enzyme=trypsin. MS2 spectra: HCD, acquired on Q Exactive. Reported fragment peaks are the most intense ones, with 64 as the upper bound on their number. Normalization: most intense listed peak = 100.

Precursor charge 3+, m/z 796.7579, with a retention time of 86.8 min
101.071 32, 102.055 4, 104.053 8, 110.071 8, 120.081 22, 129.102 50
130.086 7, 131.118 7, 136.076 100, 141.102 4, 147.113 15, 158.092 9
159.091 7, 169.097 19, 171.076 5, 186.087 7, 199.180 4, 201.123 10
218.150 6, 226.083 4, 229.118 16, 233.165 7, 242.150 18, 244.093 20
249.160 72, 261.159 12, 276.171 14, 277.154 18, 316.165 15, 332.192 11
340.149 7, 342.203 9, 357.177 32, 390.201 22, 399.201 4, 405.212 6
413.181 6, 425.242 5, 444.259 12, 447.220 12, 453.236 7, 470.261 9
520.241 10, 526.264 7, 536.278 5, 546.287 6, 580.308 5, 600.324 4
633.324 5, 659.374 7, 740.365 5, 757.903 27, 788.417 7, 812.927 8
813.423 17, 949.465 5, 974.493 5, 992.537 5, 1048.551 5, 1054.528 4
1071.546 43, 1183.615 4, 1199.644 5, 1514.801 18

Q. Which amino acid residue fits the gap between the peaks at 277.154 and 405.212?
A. The match is glutamine (Q): gap 128.058, residue mass 128.059.

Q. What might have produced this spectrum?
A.
* YLQDLLQPAFKPWELVDNAK	confident, 99%

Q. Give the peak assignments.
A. immonium Q = 101.071, immonium E = 102.055, immonium F = 120.081, y1-H2O = 129.102, y1-NH3 = 130.086, immonium Y = 136.076, internal-PA-CO = 141.102, y1 = 147.113, internal-NA-CO = 158.092, immonium W = 159.091, internal-PA = 169.097, internal-NA = 186.087, y2-NH3 = 201.123, y2 = 218.150, internal-DL = 229.118, internal-LQ = 242.150, internal-QD = 244.093, a2 = 249.160, internal-FK = 276.171, b2 = 277.154, internal-PAF = 316.165, y3 = 332.192, internal-DLL = 342.203, internal-LQD = 357.177, b3 = 405.212, internal-PWE = 413.181, internal-PAFK = 444.259, y4 = 447.220, internal-LQDL = 470.261, b4 = 520.241, internal-PWEL = 526.264, y9^2 = 536.278, y5 = 546.287, y10^2 = 600.324, b5 = 633.324, y6 = 659.374, internal-PWELVD = 740.365, y13^2 = 757.903, y7 = 788.417, y14-H2O^2 = 812.927, y14-NH3^2 = 813.423, y8 = 974.493, y17^2 = 992.537, y9-NH3 = 1054.528, y9 = 1071.546, y10 = 1199.644, y13 = 1514.801

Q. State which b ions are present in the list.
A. b2, b3, b4 and b5.

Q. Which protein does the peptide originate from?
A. AT02348p (UQCR-C2, Q9VV75), residues 130 to 149.